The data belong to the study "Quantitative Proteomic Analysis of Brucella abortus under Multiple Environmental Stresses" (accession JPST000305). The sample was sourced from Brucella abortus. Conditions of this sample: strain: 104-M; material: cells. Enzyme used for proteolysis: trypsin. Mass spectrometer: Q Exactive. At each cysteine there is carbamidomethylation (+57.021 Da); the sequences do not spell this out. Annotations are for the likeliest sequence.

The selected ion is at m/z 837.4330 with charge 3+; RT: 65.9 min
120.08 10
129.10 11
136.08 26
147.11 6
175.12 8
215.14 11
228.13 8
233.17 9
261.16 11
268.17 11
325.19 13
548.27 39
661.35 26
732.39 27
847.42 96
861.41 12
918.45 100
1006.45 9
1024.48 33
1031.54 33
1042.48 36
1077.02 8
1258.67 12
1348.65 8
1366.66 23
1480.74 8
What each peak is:
m/z 147.11: y1 +K
m/z 548.27: y6
m/z 661.35: y7 +I
m/z 732.39: y8 +A
m/z 847.42: y9 +N[Deamidated]
m/z 918.45: y10 +A
m/z 1031.54: y11 +I
m/z 1258.67: y14 +GGL
m/z 1042.48: b11
m/z 1366.66: b15
m/z 129.10: y1-H2O
m/z 861.41: b10-H2O
m/z 1024.48: b11-H2O
m/z 1348.65: b15-H2O
m/z 228.13: internal IGG
m/z 268.17: internal PIG
m/z 325.19: internal PIGG
m/z 136.08: imm. Y
Top candidate: IGTGGTAGTYYPIGGLIAN[Deamidated]AISGAGEK 90%
Mods: deamidation on N19; Formula: C111H176N28O38; Mass error: +2.8 ppm; Explained intensity: 88%; Protein's organism: Brucella abortus; Neutral mass: 2509.277 Da; Stretches of unproven order: I1-Y11, P12-I13, S22-E26